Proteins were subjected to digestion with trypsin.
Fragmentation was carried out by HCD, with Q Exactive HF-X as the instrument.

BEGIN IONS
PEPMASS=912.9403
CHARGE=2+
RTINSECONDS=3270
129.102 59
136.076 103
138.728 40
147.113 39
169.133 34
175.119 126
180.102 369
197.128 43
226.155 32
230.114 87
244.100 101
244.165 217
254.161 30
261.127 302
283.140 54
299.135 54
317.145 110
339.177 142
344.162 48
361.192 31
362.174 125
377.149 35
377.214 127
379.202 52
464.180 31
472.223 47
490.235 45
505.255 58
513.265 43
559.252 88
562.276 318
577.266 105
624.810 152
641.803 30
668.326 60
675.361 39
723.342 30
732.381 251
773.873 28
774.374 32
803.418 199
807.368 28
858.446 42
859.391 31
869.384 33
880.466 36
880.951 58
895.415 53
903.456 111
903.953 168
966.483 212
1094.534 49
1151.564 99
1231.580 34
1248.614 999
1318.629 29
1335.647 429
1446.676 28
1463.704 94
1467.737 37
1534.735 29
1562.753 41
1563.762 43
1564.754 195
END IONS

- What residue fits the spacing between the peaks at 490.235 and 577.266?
  The gap equals 87.031 and corresponds to serine (S), which has a residue mass of 87.032.

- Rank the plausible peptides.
    LM[Oxidation]TQSPGQYAGIGGC[Carbamidomethyl]LR, probability 99%

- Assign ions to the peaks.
  Y immonium (136.08), y1 (175.12), b2-CH4SO (197.13), int(TQ) (230.11), b2 (261.13), int(PGQ) (283.14), int(TQS-H2O) (299.14), int(TQS) (317.15), b3-H2O (344.16), b3 (362.17), int(M[Oxidation]TQ) (377.15), int(M[Oxidation]TQS) (464.18), b4-H2O (472.22), b4 (490.24), y4 (505.26), b5-CH4SO (513.27), b5-H2O (559.25), y5 (562.28), b5 (577.27), y12(2+) (624.81), y13(2+) (668.33), y6 (675.36), y7 (732.38), y15-H2O(2+) (773.87), y15-NH3(2+) (774.37), y8 (803.42), b8 (859.39), y9 (966.48), y10 (1094.53), y11 (1151.56), y12-NH3 (1231.58), y12 (1248.61), y13-NH3 (1318.63), y13 (1335.65), y14-NH3 (1446.68), y14 (1463.70), y15 (1564.75)